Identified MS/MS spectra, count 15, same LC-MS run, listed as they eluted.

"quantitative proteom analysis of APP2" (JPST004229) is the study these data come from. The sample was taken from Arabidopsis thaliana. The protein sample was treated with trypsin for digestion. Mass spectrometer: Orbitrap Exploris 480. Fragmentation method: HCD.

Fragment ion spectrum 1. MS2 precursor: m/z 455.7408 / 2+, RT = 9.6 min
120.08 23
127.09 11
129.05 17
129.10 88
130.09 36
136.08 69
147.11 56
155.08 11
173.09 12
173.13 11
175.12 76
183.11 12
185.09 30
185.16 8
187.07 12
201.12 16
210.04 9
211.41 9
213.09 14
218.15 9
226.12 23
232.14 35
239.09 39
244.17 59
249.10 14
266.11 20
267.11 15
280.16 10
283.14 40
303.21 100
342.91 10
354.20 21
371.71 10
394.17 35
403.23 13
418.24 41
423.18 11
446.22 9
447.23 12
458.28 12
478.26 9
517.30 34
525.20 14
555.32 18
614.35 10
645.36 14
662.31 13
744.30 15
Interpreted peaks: y1 +R (175.12) | y2 +K (303.21) | y3 +D (418.24) | y4 +V (517.30) | y5 +Q (645.36) | y6++ +P (371.71) | b3 +(pyro)-QGP (266.11) | b4 +Q (394.17) | parent-NH3++ (447.23) | internal GPQ (283.14)
First choice: (pyro)-QGPQVDKR
Certainty: 99%
Formula: C38H63N13O13
Cleavages seen: 6 of 7
Residues whose order the peaks leave open: Q1-G2

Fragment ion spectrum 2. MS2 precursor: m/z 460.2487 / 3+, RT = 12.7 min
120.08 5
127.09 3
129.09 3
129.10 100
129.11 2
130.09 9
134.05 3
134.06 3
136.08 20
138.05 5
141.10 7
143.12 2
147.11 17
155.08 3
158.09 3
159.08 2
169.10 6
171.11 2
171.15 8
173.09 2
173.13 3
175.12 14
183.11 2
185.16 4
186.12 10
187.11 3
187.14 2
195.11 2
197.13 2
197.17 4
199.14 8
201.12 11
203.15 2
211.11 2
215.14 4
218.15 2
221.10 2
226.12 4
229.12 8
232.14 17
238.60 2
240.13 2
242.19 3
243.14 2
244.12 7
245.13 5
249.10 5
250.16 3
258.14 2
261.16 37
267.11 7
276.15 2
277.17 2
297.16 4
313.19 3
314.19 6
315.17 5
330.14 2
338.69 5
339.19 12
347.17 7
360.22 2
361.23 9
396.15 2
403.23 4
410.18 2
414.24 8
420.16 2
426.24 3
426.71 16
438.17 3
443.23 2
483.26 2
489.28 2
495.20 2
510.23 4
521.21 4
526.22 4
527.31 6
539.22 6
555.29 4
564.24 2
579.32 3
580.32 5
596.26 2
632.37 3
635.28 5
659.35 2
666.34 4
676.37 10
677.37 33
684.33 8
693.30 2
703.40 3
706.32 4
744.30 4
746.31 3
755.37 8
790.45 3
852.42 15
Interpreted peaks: y1 +K (147.11) | y2 +A (218.15) | y4 +HA (426.24) | y5 +E (555.29) | y6 +E (684.33) | y7 +A (755.37) | y8 +P (852.42) | y8++ (426.71) | y9++ +I (483.26) | b2 +GK (186.12) | b3 +E (315.17) | b4 +V (414.24) | b5 +I (527.31) | y1-H2O (129.10) | y1-NH3 (130.09) | y2-NH3 (201.12) | b2-NH3 (169.10) | b3-H2O (297.16) | internal EEH (396.15) | internal PAEEH (564.24) | internal PAEEHA (635.28)
First choice: GKEVIPAEEHAAK
Certainty: 99%
Formula: C60H99N17O20
Cleavages seen: 10 of 12
Residues whose order the peaks leave open: G1-K2, H10-A11

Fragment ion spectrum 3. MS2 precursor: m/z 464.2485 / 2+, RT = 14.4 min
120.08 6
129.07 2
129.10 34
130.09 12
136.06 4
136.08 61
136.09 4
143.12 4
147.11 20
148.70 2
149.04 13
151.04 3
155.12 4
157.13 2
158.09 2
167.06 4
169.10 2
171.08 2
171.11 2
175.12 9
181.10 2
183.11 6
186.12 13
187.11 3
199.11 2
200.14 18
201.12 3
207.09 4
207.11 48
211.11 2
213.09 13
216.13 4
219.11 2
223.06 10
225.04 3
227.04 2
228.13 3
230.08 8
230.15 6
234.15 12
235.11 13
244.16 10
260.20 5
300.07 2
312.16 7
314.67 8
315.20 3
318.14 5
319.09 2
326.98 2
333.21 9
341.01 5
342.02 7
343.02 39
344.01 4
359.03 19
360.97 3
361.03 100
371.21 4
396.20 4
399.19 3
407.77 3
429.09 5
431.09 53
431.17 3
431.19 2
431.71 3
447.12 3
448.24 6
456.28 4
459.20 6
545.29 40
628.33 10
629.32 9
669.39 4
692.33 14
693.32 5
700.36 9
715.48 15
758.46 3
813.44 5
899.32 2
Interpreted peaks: y1 +K (147.11) | y2 +P (244.16) | y3 +A (315.20) | y6 +DAQ (629.32) | y7 +A (700.36) | y8 +L (813.44) | b2 +NL (228.13) | y1-H2O (129.10) | y1-NH3 (130.09) | b2-NH3 (211.11) | a2 (200.14)
First choice: NLADAQAPK
Certainty: 90%
Formula: C39H66N12O14
Cleavages seen: 6 of 8
Residues whose order the peaks leave open: D4-Q6
Likely interfering peptide: AYM(ox)PDVSK, 2+, precursor 463.72. Ions: b2 (235.11) | y3 (333.21) | y4 (448.24) | y5 (545.29) | y6 (692.33)

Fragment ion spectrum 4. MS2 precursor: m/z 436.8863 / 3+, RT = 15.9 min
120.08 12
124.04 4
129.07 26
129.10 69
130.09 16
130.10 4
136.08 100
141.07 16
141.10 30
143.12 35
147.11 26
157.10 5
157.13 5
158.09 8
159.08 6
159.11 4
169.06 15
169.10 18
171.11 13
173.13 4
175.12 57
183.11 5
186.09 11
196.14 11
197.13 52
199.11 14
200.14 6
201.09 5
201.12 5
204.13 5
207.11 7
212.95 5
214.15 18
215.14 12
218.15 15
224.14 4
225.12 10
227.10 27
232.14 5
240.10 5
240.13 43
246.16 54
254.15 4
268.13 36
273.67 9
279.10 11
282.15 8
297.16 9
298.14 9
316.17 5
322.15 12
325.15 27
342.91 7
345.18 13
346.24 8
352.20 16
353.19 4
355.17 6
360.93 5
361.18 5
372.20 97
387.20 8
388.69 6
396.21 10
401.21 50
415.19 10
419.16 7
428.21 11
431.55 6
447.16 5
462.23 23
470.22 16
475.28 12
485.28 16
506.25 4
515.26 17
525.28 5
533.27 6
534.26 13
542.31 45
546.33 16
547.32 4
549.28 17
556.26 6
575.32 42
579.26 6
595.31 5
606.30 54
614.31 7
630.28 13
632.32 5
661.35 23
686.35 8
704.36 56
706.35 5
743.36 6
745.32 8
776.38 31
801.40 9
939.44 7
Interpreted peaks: y1 +K (147.11) | y2 +A (218.15) | y3 +K (346.24) | y4 +E (475.28) | y5 +A (546.33) | y5++ (273.67) | y6 +D (661.35) | y7 +D (776.38) | y7++ (388.69) | y8 +Y (939.44) | y8++ (470.22) | y10++ +GA (534.26) | b5 (533.27) | y1-H2O (129.10) | y1-NH3 (130.09) | y2-H2O (200.14) | y2-NH3 (201.12) | b2-H2O (224.14) | b2-NH3 (225.12) | b3-NH3 (282.15) | b4-H2O (352.20) | b5-H2O (515.26) | b6-H2O (630.28) | b7-H2O (745.32) | a2 (214.15) | immonium Y (136.08)
First choice: QIGAYDDAEKAK
Certainty: 99%
Formula: C56H89N15O21
Cleavages seen: 9 of 11
Residues whose order the peaks leave open: Q1-I2, G3-A4
Likely interfering peptide: APEITDAR, 2+, precursor 436.73. Ions: b2 (169.10) | y1 (175.12) | y2 (246.16) | b3 (298.14) | y3 (361.18) | y4 (462.23) | y5 (575.32) | y6 (704.36)

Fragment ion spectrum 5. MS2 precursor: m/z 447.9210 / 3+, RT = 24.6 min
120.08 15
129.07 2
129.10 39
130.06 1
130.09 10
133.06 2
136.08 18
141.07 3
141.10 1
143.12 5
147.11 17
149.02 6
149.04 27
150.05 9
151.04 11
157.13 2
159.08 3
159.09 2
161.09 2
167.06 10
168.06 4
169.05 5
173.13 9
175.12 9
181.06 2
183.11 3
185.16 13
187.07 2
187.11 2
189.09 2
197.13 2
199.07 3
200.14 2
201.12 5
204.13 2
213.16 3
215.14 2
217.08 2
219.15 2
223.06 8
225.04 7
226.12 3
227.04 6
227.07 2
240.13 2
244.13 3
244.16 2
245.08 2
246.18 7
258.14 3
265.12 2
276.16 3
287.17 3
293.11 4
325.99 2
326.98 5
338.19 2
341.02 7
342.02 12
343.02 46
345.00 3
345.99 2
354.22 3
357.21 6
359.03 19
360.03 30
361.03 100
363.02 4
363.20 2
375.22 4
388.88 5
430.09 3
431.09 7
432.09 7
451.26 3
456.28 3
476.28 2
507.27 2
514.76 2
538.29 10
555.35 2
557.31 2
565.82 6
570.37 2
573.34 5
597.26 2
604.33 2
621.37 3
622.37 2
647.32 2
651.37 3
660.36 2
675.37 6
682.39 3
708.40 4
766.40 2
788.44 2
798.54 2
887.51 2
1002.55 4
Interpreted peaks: y1 +R (175.12) | y3 +ST (363.20) | y4 +L (476.28) | y5 +P (573.34) | y5++ (287.17) | y6 +S (660.36) | b7 (682.39) | y10-NH3++ (514.76)
First choice: KPAASINSPLSTR
Certainty: 90%
Formula: C57H100N18O19
Cleavages seen: 5 of 12
Residues whose order the peaks leave open: K1-N7, S11-T12
Likely interfering peptide: VIKDVLGDKVEK, 3+, precursor 448.27. Ions: y1 (147.11) | b2 (213.16) | y2 (276.16) | y3 (375.22) | b4 (456.28) | b5 (555.35) | y6 (675.37) | y7 (788.44) | y8 (887.51) | y9 (1002.55)

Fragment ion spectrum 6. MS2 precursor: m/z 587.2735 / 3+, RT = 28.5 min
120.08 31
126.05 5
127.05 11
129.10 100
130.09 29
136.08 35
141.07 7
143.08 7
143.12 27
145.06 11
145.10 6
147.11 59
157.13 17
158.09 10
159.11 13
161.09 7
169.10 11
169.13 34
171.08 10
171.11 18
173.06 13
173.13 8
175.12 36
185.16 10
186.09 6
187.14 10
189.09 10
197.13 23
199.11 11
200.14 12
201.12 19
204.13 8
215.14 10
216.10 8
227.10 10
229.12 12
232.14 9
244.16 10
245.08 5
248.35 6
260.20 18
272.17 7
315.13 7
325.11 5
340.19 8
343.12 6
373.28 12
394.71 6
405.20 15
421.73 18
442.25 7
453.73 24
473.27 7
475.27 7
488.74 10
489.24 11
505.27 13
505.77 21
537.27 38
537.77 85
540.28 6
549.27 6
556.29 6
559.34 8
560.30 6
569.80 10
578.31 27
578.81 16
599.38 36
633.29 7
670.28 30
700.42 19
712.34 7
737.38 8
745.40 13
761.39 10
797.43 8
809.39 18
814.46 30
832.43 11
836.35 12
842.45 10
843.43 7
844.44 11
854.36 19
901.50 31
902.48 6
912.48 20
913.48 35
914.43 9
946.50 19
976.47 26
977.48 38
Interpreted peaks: y1 +R (175.12) | y4 +NM(ox)L (549.27) | y5 +Y (712.34) | y6 +P (809.39) | y6++ (405.20) | y7++ +P (453.73) | b6 (670.28) | b8 +PS (854.36) | y1-NH3 (158.09) | y6-CH4SO (745.40) | y7-CH4SO (842.45) | y7-CH4SO++ (421.73) | b8-H2O (836.35) | immonium Y (136.08)
First choice: RPGDEDPSPPYNM(ox)LR
Certainty: 90%
Formula: C74H114N22O26S
Cleavages seen: 6 of 14
Residues whose order the peaks leave open: R1-D6, P7-S8, N12-L14
Likely interfering peptide: GDTSNTPELLK, 2+, precursor 587.80. Ions: y1 (147.11) | b2 (173.06) | y2 (260.20) | y3 (373.28) | y5 (599.38) | y6 (700.42) | y7 (814.46) | y8 (901.50)

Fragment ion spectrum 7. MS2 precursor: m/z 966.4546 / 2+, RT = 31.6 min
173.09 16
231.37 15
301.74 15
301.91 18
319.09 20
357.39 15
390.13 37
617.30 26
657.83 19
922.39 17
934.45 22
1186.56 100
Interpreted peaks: y6 (617.30) | y11 (1186.56) | y12++ +K (657.83) | b2 +(ac)-M(ox)E (319.09) | b3 +A (390.13) | parent-CH4SO++ (934.45)
First choice: (ac)-M(ox)EAVEKPEETIPGNSSR
Certainty: 90%
Formula: C79H130N22O32S
Cleavages seen: 5 of 16
Residues whose order the peaks leave open: M1-E2, V4-E5, P7-I11, P12-R17

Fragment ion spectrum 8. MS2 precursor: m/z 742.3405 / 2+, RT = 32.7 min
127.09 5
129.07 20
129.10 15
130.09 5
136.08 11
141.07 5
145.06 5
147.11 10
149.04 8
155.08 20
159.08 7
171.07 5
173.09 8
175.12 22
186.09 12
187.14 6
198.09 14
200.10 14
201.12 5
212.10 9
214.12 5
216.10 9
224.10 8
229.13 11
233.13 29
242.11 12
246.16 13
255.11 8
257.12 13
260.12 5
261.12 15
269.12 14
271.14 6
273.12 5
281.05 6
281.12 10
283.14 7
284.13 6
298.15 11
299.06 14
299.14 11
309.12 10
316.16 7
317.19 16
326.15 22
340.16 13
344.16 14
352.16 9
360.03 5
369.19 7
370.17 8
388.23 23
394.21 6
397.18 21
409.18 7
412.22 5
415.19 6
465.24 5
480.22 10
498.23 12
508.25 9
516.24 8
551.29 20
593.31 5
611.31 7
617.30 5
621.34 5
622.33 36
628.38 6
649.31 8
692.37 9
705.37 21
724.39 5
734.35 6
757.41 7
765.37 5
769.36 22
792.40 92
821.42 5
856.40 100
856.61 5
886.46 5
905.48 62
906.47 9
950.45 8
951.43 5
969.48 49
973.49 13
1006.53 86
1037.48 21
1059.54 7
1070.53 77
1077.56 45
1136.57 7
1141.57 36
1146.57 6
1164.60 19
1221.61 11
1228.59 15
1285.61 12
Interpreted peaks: y1 +R (175.12) | y4 +SVM(ox) (508.25) | y5 +I (621.34) | y6 +A (692.37) | y7 +E (821.42) | y8 +E (950.45) | y9 +S (1037.48) | y11++ +PY (649.31) | b3 +GEP (284.13) | y6-CH4SO (628.38) | y7-CH4SO (757.41) | y8-CH4SO (886.46) | y9-CH4SO (973.49) | a2 (159.08) | immonium Y (136.08)
First choice: GEPYSEEAISVM(ox)R
Certainty: 90%
Formula: C62H98N16O24S
Cleavages seen: 9 of 12
Residues whose order the peaks leave open: G1-E2, S10-M12
Likely interfering peptide: AGAGSATLSM(ox)AYAAAR, 2+, precursor 742.86. Ions: b2 (129.07) | b3 (200.10) | y2 (246.16) | b4 (257.12) | y3 (317.19) | b5 (344.16) | y4 (388.23) | b7 (516.24) | y5 (551.29) | y6 (622.33) | y7 (769.36) | y8 (856.40) | y9 (969.48) | y10 (1070.53) | y11 (1141.57) | y13 (1285.61)

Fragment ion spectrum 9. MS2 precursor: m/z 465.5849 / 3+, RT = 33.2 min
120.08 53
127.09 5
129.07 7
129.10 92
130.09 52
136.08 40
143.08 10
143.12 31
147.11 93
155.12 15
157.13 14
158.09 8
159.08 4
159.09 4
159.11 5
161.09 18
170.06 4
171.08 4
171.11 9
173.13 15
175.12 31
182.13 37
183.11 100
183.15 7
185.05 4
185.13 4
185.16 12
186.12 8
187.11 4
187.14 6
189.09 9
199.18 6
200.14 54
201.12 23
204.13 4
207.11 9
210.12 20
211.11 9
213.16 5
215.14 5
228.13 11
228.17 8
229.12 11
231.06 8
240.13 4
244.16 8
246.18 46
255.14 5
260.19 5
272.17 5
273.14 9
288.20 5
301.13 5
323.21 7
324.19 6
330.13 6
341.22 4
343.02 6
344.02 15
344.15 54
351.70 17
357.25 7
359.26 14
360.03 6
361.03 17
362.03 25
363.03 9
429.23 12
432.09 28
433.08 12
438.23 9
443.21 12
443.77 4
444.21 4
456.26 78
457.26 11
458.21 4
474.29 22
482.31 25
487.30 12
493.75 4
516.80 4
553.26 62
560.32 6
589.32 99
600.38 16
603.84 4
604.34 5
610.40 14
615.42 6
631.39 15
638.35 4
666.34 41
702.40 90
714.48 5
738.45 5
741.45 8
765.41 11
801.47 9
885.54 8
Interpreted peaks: y1 +R (175.12) | y2 +P (272.17) | y4 +PI (482.31) | y5 +K (610.40) | y6 +Q (738.45) | y7 +F (885.54) | y8++ +F (516.80) | y9++ +S (560.32) | y10++ +S (603.84) | b2 +TS (189.09) | y1-NH3 (158.09) | y2-NH3 (255.14) | y11-H2O++ (638.35) | b2-H2O (171.08) | a2 (161.09) | immonium F (120.08) | y10++ 13C (604.34)
First choice: TSSSFFQKPIPR
Certainty: 90%
Formula: C64H99N17O18
Cleavages seen: 9 of 11
Residues whose order the peaks leave open: T1-S2, P9-I10
Likely interfering peptide: QVIDDIVK, 2+, precursor 465.27. Ions: y1 (147.11) | b2 (228.13) | y2 (246.18) | b3 (341.22) | y3 (359.26) | y4 (474.29) | y5 (589.32) | y6 (702.40) | y7 (801.47)

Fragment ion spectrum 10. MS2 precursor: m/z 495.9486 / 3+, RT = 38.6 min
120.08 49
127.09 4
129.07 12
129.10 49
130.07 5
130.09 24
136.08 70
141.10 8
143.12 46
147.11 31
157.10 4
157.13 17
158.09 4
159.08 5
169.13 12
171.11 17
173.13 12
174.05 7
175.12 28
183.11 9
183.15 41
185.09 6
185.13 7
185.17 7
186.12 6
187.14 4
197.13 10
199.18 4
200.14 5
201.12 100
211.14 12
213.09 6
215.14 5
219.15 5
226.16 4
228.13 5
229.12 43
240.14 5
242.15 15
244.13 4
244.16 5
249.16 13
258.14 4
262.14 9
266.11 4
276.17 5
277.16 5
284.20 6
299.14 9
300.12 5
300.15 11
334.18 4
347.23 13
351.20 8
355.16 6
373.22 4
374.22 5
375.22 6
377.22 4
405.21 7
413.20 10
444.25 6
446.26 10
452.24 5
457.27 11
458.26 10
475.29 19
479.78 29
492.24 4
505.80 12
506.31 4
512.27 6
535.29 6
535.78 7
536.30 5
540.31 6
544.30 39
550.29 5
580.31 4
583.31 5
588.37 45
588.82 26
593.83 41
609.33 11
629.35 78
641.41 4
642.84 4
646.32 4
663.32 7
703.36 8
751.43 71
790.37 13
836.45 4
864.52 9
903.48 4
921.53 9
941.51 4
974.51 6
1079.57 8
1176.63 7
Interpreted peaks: y1 +K (147.11) | y2 +D (262.14) | y3 +I (375.22) | y4 +A (446.26) | y5 +Y (609.33) | y7 +NI (836.45) | y9 +DK (1079.57) | y10 +P (1176.63) | y10++ (588.82) | b2 +VP (197.13) | y1-H2O (129.10) | y1-NH3 (130.09) | y2-H2O (244.13) | y10-NH3++ (580.31) | a2 (169.13) | immonium Y (136.08)
First choice: VPIPDKNIYAIDK
Certainty: 99%
Formula: C69H112N16O20
Cleavages seen: 9 of 12
Residues whose order the peaks leave open: V1-P2, D5-K6, N7-I8

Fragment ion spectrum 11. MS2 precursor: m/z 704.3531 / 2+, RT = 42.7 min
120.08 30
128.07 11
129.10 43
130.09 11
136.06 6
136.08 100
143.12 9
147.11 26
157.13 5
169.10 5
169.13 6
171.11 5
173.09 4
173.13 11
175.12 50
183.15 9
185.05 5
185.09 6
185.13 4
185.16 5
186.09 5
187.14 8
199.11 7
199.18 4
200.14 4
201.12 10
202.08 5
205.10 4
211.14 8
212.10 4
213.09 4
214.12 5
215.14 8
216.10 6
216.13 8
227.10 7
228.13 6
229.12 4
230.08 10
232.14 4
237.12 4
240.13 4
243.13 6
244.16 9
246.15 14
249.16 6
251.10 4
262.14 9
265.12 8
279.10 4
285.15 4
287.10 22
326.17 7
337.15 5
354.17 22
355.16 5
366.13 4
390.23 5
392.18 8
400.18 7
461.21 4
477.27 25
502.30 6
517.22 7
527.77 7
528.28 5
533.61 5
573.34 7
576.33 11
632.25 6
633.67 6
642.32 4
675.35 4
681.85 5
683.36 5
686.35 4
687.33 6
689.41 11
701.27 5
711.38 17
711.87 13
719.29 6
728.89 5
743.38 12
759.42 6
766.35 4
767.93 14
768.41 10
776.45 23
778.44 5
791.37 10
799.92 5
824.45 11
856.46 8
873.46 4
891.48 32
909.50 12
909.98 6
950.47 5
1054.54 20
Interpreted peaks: y1 +K (147.11) | y2 +D (262.14) | y3 +K (390.23) | y4 +S (477.27) | y5 +V (576.33) | y6 +L (689.41) | y7 +S (776.45) | y8 +D (891.48) | y9 +Y (1054.54) | y9++ (527.77) | b3 +(pyro)-QEL (354.17) | b4 +Y (517.22) | b5 +D (632.25) | b6 +S (719.29) | y1-H2O (129.10) | y1-NH3 (130.09) | y7-NH3 (759.42) | y8-H2O (873.46) | b6-H2O (701.27) | a2 (213.09) | a3 (326.17) | internal YDS (366.13) | internal LYD (392.18) | immonium Y (136.08)
First choice: (pyro)-QELYDSLVSKDK
Certainty: 99%
Formula: C62H98N14O23
Cleavages seen: 9 of 11
Residues whose order the peaks leave open: Q1-L3

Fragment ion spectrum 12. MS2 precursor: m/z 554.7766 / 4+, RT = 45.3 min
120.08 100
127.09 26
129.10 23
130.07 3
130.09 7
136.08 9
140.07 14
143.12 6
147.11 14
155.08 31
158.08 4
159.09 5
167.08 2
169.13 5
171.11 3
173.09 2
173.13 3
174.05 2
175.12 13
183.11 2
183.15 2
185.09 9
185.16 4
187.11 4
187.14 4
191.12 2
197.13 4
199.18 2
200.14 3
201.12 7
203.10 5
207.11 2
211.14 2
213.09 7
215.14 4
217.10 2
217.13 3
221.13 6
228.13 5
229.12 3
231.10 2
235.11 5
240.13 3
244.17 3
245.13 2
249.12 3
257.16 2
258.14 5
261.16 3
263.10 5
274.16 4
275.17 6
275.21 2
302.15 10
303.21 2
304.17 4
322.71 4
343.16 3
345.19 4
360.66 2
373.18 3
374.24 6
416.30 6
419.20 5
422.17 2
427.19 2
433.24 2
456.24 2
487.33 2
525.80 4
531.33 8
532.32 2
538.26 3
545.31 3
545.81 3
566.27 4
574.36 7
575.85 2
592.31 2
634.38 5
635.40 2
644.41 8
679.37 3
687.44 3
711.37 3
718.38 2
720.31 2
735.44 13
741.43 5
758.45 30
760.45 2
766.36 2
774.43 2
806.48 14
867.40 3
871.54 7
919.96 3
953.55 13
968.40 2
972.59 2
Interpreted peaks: y1 +R (175.12) | y2 +K (303.21) | y3 +L (416.30) | y4 +D (531.33) | y5 +L (644.41) | y5++ (322.71) | y6 +N (758.45) | y7 +I (871.54) | y8 +T (972.59) | y15++ (919.96) | b2 +ET (231.10) | y3-NH3++ (200.14) | y4-H2O++ (257.16) | y6-NH3 (741.43) | b2-H2O (213.09) | a2 (203.10) | internal NLD (343.16) | internal DFR (419.20) | internal FDFR (566.27) | immonium F (120.08)
First choice: ETFDFRPGM(ox)M(ox)TINLDLKR
Certainty: 99%
Formula: C96H154N26O30S2
Cleavages seen: 10 of 17
Residues whose order the peaks leave open: E1-T2, D4-M10

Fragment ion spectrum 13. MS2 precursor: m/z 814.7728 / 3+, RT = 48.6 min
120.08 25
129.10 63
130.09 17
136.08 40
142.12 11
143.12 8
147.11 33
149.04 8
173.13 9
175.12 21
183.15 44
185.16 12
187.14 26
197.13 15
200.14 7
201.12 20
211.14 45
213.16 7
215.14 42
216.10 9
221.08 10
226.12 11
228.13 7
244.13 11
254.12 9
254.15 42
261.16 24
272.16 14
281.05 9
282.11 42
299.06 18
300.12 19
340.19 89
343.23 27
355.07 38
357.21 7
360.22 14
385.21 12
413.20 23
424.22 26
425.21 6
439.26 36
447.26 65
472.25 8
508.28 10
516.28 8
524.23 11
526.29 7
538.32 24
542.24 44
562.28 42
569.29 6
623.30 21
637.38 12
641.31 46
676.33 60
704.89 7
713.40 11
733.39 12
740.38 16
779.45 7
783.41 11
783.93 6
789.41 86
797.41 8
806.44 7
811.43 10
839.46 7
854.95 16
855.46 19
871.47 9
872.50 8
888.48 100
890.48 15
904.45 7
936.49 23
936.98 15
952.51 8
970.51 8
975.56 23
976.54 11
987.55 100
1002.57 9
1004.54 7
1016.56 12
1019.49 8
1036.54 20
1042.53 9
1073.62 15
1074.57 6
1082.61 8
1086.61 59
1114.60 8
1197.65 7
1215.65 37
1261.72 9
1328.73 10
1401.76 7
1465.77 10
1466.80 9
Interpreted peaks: y1 +K (147.11) | y2 +N (261.16) | y3 +Y (424.22) | y8 (975.56) | y11 +GTK (1261.72) | y13 +GM(ox) (1465.77) | y13++ (733.39) | y15++ +GV (811.43) | y16++ +S (854.95) | y17++ +Y (936.49) | y19++ +SL (1036.54) | y21++ +GV (1114.60) | b2 +LT (215.14) | b3 +G (272.16) | b17++ (839.46) | y1-H2O (129.10) | y1-NH3 (130.09) | y2-NH3 (244.13) | y9-NH3 (1086.61) | y19-CH4SO++ (1004.54) | b2-H2O (197.13) | b3-H2O (254.15) | b11-H2O (1016.56) | a2 (187.14) | internal PLE (340.19) | internal GVSL (357.21) | immonium Y (136.08) | y16++ 13C (855.46)
First choice: LTGVSLYSGVGM(ox)GTKPLELVYNK
Certainty: 99%
Formula: C110H180N26O34S
Cleavages seen: 13 of 22
Residues whose order the peaks leave open: L1-T2, S5-L6, G9-V10, G11-M12, G13-K15, P16-L17, E18-V20

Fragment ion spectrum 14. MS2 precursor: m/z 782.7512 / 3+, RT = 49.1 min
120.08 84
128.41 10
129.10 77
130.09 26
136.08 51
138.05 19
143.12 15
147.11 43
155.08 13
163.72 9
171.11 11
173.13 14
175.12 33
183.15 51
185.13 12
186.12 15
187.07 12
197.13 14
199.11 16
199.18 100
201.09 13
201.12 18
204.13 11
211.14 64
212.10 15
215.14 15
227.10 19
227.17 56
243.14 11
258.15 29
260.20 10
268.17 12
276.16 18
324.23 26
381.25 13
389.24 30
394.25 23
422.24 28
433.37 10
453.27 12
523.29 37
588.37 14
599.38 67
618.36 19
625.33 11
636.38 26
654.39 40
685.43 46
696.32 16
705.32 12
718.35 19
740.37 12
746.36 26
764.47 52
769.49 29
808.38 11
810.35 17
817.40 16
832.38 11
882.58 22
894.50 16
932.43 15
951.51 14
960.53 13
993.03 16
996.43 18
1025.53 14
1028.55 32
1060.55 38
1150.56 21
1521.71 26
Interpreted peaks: y1 +K (147.11) | y2 +E (276.16) | y3 +I (389.24) | y5 +PI (599.38) | y7 +GL (769.49) | y8 +L (882.58) | y16++ (951.51) | y18++ +AM(ox) (1060.55) | b2 +IL (227.17) | y1-H2O (129.10) | y1-NH3 (130.09) | y2-H2O (258.15) | b4-CH4SO (381.25) | a2 (199.18) | internal GLP (268.17) | internal LPI (324.23) | internal PIIE (453.27) | immonium Y (136.08)
First choice: ILAM(ox)DVNRENYELGLPIIEK
Certainty: 90%
Formula: C104H172N26O33S
Cleavages seen: 8 of 19
Source protein: Caffeoyl-CoA O-methyltransferase 1 (CCOAOMT1, O49499)
Location: 119-138
Taxon: Arabidopsis thaliana
Residues whose order the peaks leave open: A3-M4, D5-E12, G14-L15, P16-I17

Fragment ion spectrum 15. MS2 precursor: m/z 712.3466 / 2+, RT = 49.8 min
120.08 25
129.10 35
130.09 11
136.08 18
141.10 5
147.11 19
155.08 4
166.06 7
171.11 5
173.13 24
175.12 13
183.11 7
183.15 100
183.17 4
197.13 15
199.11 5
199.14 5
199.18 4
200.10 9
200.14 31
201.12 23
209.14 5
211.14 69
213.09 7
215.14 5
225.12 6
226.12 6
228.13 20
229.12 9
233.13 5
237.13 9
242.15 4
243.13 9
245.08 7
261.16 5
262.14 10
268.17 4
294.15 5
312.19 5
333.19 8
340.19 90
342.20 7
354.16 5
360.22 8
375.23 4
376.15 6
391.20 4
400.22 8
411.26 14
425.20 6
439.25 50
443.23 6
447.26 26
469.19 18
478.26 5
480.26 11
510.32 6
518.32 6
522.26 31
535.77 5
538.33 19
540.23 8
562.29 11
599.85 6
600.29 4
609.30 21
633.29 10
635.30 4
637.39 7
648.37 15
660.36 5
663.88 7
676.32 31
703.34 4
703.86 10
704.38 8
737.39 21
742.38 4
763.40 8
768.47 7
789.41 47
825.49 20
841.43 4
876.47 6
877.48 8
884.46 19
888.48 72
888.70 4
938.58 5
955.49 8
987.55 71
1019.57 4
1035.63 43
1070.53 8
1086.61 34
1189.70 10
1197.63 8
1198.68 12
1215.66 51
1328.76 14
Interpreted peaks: y1 +R (175.12) | y3 +SA (333.19) | y4 +F (480.26) | y5 +E (609.30) | y6 +K (737.39) | y7 +F (884.46) | y8 +A (955.49) | y8++ (478.26) | y9 +D (1070.53) | y9++ (535.77) | y10++ +E (600.29) | b2 +(pyro)-QI (225.12) | b3 +E (354.16) | b4 +D (469.19) | b5 +A (540.23) | a2 (197.13) | parent-H2O++ (703.34) | immonium F (120.08)
First choice: (pyro)-QIEDAFKEFSAR
Certainty: 90%
Formula: C64H94N16O21
Cleavages seen: 9 of 11
Source protein: V-type proton ATPase subunit F (VHA-F, Q9ZQX4)
Location: 54-65
Taxon: Arabidopsis thaliana
Residues whose order the peaks leave open: Q1-I2, S10-A11